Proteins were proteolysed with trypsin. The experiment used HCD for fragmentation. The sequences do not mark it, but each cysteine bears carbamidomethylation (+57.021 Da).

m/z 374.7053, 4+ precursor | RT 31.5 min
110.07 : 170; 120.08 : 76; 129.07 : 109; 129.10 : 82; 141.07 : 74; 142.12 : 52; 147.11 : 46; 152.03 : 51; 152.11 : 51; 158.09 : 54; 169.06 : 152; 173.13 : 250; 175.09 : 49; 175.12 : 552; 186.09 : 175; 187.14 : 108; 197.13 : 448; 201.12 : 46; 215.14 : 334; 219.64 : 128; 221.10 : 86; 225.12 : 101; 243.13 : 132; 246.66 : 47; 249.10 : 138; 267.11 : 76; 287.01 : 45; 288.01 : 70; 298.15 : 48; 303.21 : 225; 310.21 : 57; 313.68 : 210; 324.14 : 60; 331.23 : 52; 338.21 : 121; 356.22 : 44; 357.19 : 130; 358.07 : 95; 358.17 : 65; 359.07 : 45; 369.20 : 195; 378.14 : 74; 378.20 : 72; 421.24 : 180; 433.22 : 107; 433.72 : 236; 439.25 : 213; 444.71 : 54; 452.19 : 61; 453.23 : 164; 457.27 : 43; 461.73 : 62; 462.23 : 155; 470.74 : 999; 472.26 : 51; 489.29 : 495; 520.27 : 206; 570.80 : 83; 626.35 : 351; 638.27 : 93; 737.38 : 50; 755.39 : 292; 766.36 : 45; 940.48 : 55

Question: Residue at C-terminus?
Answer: Residue: arginine (R).

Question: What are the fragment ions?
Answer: 110.07 is imm H, 158.09 is y1-NH3, 173.13 is internal-TV-CO, 175.12 is y1, 186.09 is internal-GQ, 201.12 is internal-TV, 215.14 is a2, 225.12 is b2-H2O, 243.13 is b2, 249.10 is internal-EH-H2O, 267.11 is internal-EH, 303.21 is y2, 313.68 is y4^2, 324.14 is internal-HW, 338.21 is b3-H2O, 356.22 is b3, 369.20 is y5-H2O^2, 378.20 is y5^2, 433.22 is y6-H2O^2, 433.72 is y6-NH3^2, 439.25 is b4-H2O, 452.19 is internal-GQEH, 457.27 is b4, 461.73 is y7-H2O^2, 462.23 is y7-NH3^2, 470.74 is y7^2, 489.29 is y3, 520.27 is y8^2, 570.80 is y9^2, 626.35 is y4, 737.38 is y5-H2O, 755.39 is y5, 940.48 is y7

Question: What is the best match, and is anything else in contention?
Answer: {"ELLTVGQEHWKR": 0.99}